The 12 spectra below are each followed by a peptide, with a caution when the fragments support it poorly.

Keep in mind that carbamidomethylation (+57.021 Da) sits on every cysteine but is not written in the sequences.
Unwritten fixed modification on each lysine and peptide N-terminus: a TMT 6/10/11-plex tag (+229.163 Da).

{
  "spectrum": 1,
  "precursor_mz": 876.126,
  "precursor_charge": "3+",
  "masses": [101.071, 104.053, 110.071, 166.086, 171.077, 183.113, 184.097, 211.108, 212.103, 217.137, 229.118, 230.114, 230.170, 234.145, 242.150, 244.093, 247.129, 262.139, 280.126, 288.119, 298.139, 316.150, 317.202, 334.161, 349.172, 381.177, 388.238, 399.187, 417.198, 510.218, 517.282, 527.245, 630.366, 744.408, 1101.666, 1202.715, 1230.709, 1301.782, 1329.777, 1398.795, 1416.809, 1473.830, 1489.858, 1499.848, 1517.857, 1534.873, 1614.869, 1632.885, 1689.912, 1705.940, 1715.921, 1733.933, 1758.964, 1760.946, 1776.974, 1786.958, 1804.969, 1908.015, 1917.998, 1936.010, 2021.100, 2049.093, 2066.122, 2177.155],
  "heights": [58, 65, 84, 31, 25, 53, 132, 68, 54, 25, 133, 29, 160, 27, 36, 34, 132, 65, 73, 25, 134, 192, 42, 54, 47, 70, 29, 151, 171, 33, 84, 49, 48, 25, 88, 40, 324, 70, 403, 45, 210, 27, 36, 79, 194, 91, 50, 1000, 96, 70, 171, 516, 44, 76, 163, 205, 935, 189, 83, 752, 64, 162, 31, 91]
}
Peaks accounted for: nothing assigned
Rank 1: no confident match

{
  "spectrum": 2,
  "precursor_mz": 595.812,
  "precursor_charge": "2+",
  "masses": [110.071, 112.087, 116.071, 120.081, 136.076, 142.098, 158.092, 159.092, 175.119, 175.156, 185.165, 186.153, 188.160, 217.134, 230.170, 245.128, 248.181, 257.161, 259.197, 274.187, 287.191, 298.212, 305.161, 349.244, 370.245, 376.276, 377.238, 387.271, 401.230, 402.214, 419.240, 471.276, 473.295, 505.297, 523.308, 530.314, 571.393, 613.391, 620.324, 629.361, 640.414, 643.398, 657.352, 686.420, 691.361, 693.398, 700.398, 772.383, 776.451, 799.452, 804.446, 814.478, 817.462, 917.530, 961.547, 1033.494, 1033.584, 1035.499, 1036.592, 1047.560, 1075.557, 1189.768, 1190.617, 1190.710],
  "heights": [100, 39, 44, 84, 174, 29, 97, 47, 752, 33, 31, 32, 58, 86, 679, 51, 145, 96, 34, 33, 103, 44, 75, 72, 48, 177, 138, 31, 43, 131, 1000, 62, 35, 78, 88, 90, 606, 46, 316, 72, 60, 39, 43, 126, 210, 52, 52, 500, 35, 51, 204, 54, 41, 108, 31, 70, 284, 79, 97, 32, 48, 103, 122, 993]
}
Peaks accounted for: {"y3": 419.240, "y1": 175.119, "tag ion": 230.170, "b5": 772.383, "y3-17": 402.214, "p": 1190.617, "b1": 287.191, "y1-17": 158.092, "Imm-F": 120.081, "y2-17": 305.161, "a4": 629.361, "b3": 471.276, "Imm-W": 159.092, "y3-18": 401.230, "b4": 657.352, "Imm-R-17": 112.087, "a1": 259.197}
Rank 1: GPSWDPFR - low, 45%

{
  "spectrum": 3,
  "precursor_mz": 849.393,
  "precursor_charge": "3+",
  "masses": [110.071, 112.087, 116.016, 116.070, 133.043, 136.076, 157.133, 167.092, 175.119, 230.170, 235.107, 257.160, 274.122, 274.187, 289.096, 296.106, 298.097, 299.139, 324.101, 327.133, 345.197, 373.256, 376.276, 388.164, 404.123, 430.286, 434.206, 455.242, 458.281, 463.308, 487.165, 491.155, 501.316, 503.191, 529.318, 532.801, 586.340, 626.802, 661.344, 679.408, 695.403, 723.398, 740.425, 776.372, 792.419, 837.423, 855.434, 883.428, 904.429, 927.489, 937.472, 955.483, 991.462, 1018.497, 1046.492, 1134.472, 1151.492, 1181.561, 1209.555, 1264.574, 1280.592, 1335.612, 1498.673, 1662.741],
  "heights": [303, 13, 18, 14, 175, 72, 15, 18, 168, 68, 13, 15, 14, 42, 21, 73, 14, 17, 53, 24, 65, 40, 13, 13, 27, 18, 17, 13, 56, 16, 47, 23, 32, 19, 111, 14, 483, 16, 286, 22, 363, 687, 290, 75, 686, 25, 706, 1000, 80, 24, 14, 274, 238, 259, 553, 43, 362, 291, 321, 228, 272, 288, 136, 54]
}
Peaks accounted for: nothing assigned
Rank 1: no reliable match

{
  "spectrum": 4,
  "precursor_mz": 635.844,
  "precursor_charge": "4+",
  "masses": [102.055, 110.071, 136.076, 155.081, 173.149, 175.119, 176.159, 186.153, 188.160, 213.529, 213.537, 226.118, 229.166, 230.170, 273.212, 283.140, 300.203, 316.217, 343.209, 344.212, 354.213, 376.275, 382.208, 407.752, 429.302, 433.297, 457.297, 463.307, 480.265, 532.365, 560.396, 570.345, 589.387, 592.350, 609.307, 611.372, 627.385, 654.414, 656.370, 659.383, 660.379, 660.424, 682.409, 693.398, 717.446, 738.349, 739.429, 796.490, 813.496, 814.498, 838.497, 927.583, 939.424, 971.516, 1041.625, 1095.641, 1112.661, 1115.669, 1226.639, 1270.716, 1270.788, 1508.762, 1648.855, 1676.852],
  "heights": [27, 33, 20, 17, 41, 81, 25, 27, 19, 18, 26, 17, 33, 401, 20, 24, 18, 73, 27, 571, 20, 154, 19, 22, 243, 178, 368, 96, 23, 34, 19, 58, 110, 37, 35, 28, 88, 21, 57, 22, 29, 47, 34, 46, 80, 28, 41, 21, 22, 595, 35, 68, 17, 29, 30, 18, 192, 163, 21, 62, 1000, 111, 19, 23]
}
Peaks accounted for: nothing assigned
Rank 1: unidentified

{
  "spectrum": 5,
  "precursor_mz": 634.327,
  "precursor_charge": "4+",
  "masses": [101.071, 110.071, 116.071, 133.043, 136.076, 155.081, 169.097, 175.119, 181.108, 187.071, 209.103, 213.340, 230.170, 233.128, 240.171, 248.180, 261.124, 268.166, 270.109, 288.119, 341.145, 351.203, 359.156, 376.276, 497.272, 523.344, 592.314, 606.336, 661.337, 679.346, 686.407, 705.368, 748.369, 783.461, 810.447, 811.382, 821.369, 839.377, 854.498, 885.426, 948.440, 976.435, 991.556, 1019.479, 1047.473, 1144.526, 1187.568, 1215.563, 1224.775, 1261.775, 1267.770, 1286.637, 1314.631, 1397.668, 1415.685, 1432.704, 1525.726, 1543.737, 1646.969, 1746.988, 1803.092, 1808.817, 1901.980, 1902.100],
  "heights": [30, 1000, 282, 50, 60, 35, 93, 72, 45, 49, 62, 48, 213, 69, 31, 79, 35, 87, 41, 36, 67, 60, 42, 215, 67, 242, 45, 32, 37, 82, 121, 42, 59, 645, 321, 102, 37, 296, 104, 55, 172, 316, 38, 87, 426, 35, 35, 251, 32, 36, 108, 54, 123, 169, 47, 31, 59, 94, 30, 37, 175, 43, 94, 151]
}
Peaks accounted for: nothing assigned
Rank 1: no confident match

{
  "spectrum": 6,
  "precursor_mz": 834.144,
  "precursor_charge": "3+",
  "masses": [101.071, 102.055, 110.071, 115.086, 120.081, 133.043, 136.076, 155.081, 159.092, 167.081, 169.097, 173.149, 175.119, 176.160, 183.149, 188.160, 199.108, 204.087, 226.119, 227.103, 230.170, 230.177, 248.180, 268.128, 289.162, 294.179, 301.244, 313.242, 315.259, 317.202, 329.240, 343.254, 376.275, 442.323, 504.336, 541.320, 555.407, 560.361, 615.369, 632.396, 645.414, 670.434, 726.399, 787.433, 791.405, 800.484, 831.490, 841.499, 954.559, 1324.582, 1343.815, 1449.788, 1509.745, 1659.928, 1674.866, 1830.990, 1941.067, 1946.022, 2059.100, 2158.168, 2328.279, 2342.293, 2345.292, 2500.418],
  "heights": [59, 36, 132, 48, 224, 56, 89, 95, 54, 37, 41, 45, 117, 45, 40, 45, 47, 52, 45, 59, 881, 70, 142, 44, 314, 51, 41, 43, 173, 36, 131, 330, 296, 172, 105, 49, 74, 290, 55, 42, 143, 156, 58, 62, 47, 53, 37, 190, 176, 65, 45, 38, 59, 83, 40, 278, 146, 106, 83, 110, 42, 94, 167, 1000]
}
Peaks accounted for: nothing assigned
Rank 1: unknown

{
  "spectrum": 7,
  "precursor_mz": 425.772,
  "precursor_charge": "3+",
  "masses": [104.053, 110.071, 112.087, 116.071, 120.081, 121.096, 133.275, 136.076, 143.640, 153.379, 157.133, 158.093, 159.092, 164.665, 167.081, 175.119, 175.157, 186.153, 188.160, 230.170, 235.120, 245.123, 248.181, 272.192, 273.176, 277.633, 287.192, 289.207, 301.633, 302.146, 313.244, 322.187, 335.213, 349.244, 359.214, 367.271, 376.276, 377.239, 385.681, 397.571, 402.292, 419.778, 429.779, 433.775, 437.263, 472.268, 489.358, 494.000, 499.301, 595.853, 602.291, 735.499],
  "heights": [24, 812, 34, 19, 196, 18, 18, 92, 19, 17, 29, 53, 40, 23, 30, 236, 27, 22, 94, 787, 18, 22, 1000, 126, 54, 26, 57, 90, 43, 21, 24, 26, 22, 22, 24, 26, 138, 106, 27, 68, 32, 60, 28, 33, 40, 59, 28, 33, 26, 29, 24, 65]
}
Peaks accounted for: nothing assigned
Rank 1: not identified

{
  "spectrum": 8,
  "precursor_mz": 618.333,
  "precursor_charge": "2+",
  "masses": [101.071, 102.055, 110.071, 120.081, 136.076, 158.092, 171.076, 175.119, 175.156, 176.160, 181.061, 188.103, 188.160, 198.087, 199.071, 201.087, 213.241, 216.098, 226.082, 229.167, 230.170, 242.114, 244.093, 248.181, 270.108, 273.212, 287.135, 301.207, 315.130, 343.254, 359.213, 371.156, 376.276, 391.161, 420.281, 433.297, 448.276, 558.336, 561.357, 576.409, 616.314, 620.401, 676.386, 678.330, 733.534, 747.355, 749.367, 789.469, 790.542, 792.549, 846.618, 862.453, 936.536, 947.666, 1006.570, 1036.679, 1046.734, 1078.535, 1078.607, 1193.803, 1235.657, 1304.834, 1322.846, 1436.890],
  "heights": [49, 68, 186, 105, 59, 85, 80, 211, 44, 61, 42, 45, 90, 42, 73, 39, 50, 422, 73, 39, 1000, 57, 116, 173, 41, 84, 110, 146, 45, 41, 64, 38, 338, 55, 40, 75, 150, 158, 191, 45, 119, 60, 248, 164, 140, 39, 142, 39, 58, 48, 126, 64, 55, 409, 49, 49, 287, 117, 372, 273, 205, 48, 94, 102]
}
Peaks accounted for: {"tag ion": 230.170, "y1": 175.119, "p": 1235.657, "b4": 678.330, "y5": 558.336, "b5": 749.367, "Imm-F": 120.081, "y1-17": 158.092, "Imm-E": 102.055, "b6": 862.453, "Imm-Q": 101.071}
Rank 1: GEFDALQAR - low, 60%

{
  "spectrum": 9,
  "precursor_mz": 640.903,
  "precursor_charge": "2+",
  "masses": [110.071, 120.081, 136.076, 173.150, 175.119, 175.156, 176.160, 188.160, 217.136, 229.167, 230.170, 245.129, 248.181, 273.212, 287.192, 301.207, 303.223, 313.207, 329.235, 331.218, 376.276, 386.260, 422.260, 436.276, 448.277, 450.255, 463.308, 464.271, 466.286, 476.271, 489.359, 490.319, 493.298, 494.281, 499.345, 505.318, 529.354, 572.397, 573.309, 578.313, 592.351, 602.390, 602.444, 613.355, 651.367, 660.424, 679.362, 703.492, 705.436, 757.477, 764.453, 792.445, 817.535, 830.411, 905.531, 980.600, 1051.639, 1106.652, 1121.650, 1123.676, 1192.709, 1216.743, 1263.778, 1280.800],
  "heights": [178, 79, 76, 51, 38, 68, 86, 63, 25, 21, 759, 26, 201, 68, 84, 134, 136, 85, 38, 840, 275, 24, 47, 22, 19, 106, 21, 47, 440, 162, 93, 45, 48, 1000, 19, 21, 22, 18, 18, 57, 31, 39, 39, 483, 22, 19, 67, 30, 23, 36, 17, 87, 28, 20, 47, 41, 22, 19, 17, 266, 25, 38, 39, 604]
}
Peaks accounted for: {"tag ion": 230.170, "p": 1280.800, "y1": 376.276, "b1": 301.207, "y2": 489.359, "b5": 792.445, "Imm-Y": 136.076, "a1": 273.212, "b4": 679.362, "b3": 578.313, "b2": 464.271, "b6": 905.531, "y6": 980.600, "y3": 602.444, "y4": 703.492, "y5": 817.535, "a2": 436.276, "a4": 651.367, "a5": 764.453}
Rank 1: AYNTLIK - fairly high, 85%
Explained intensity: 33%
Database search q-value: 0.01

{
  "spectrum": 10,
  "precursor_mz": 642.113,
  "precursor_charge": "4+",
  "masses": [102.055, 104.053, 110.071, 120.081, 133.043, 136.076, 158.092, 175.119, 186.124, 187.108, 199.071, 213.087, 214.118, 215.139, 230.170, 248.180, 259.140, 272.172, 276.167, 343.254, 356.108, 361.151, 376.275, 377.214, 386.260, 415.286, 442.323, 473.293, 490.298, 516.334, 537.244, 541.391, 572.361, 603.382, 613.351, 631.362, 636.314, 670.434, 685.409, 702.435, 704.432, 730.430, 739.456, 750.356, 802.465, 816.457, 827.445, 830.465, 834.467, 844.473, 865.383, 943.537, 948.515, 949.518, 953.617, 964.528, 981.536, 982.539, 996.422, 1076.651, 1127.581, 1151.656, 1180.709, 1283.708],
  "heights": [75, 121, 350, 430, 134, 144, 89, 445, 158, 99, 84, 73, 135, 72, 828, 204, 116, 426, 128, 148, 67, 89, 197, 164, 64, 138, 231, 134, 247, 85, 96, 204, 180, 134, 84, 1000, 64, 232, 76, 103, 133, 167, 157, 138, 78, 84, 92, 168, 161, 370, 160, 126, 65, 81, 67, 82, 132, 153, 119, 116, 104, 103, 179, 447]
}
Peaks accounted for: nothing assigned
Rank 1: not identified

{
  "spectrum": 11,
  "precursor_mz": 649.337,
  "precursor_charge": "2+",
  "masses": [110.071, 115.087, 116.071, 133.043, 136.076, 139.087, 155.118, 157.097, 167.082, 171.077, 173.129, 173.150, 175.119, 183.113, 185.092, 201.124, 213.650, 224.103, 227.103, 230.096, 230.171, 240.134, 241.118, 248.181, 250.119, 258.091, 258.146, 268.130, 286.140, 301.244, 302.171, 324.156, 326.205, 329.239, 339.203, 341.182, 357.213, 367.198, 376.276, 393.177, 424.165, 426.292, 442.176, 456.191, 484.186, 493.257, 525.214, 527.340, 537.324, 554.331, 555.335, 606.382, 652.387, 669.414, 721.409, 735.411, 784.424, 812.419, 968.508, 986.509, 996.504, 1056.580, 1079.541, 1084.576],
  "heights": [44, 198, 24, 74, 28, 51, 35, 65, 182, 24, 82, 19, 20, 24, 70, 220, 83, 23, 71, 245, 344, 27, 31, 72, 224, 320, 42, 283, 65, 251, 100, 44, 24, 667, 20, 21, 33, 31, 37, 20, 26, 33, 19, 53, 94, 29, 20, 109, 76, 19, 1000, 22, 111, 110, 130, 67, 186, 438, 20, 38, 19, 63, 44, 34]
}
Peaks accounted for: nothing assigned
Rank 1: not identified

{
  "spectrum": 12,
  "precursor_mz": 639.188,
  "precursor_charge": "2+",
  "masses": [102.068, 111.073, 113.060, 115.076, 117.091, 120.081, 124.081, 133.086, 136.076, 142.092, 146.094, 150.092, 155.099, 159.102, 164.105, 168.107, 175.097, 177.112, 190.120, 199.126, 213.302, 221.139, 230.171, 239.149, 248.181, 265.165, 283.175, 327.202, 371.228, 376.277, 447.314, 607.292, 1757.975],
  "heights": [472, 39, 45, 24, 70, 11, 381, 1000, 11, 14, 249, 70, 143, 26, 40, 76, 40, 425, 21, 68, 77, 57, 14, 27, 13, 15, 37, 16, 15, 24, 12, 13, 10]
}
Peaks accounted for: nothing assigned
Rank 1: none found

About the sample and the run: Biological source: Homo sapiens. The proteins were cleaved with trypsin. The data come from Q Exactive HF-X. Fragment peaks have been charge-reduced to 1+ wherever their charge could be determined.